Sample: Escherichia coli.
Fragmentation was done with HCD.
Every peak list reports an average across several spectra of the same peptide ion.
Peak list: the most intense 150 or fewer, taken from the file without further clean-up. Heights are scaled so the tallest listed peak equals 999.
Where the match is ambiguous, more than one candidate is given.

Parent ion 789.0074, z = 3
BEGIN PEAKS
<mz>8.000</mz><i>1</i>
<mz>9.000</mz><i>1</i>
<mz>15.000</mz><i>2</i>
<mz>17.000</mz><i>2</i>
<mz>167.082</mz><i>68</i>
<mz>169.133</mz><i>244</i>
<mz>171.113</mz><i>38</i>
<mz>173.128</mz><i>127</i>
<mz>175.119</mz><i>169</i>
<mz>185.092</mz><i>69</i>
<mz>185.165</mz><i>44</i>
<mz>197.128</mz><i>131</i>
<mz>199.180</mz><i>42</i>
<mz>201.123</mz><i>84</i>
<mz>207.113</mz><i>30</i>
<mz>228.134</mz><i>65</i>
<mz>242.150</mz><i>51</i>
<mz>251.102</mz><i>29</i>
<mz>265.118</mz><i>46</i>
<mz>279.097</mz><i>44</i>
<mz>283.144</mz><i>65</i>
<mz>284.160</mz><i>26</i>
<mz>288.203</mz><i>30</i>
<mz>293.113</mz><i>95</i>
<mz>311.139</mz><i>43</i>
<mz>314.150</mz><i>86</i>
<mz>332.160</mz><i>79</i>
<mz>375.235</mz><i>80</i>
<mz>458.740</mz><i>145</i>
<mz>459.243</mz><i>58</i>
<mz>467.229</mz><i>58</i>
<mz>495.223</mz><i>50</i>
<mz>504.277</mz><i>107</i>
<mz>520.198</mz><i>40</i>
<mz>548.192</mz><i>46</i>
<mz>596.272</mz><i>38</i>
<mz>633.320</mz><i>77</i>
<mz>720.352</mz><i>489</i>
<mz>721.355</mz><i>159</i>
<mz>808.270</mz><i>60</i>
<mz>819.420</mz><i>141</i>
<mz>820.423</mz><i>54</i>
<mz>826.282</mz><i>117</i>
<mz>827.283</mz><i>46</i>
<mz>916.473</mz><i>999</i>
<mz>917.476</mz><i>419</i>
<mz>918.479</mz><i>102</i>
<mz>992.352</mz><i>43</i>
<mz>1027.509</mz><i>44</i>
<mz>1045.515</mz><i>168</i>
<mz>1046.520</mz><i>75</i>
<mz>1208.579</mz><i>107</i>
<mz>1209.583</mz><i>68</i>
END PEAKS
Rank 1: YDSGC(cam)GWPSFYEPVSEESIR
Estimated probability: 0.99
Formula: C105H145N25O36S
Share of listed intensity explained: 92%
Source protein: Peptide methionine sulfoxide reductase MsrB (msrB, P0A746)
Species: Escherichia coli
Residues whose order the peaks leave open: Y1-D2, S3-W7, P8-F10
Matched peaks: 916.473 (y(8)); 720.352 (y(6)); 917.476 (y(8) isotope); 169.133 (int PV-CO); 175.119 (y(1)); 1045.515 (y(9)); 721.355 (y(6) isotope); 458.740 (y(8)^2+); 819.420 (y(7)); 197.128 (int PV); 173.128 (int SI-CO); 826.282 (b(7)); 1208.579 (y(10)); 504.277 (y(4)); 918.479 (y(8) 2nd isotope); 293.113 (int YE); 314.150 (int PSF-H2O); 201.123 (int SI); 375.235 (y(3)); 332.160 (int PSF); 633.320 (y(5)); 1046.520 (y(9) isotope); 185.092 (int PS); 167.082 (int PS-H2O); 1209.583 (y(10) isotope); 283.144 (int FY-CO); 808.270 (b(7)-H2O); 459.243 (y(8)^2+ isotope); 820.423 (y(7) isotope); 495.223 (int PSFY); 827.283 (b(7) isotope); 265.118 (int YE-CO); 1027.509 (y(9)-H2O); 279.097 (b(2)); 311.139 (int FY); 992.352 (b(9)-H2O); 288.203 (y(2)); 251.102 (a(2)); 284.160 (int PVS)